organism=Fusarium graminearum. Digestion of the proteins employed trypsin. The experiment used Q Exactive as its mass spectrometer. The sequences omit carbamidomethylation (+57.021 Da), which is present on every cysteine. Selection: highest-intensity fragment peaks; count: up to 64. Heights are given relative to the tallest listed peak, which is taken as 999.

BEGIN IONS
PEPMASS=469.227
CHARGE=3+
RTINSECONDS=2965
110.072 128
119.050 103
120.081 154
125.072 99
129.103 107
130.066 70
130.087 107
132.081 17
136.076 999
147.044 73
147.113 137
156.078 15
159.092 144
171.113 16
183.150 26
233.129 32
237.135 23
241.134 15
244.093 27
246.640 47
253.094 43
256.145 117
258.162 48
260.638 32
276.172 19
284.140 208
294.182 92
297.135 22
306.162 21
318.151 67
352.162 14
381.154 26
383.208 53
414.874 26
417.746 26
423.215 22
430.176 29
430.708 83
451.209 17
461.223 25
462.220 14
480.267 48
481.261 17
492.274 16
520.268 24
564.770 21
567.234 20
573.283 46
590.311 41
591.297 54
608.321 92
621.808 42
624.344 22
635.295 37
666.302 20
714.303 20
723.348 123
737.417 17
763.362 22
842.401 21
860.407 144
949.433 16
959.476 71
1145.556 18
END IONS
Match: YPWVHN(deam)QWFK (99%)
Modified residues: deamidation on N6 | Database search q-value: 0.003 | Precursor neutral mass: 1404.659 Da | Residues whose order the peaks leave open: none
Peak assignments: 136.076 -> immonium Y; 284.140 -> PW internal; 120.081 -> immonium F; 860.407 -> y6; 159.092 -> immonium W; 147.113 -> y1; 110.072 -> immonium H; 723.348 -> y5; 256.145 -> PW-CO internal; 130.087 -> y1-NH3; 129.103 -> y1-H2O; 608.321 -> y4; 294.182 -> y2; 430.708 -> y6²⁺; 959.476 -> y7; 591.297 -> y4-NH3; 383.208 -> PWV internal; 480.267 -> y3; 573.283 -> y8²⁺; 253.094 -> HN(deam) internal; 621.808 -> y9²⁺; 590.311 -> y4-H2O; 635.295 -> PWVHN(deam) internal; 233.129 -> a2; 430.176 -> N(deam)QW internal; 244.093 -> N(deam)Q internal; 381.154 -> HN(deam)Q internal; 414.874 -> y9³⁺; 520.268 -> PWVH internal; 237.135 -> VH internal; 423.215 -> WVH internal; 564.770 -> y8-NH3²⁺; 567.234 -> HN(deam)QW internal; 276.172 -> y2-H2O; 1145.556 -> y8; 352.162 -> VHN(deam) internal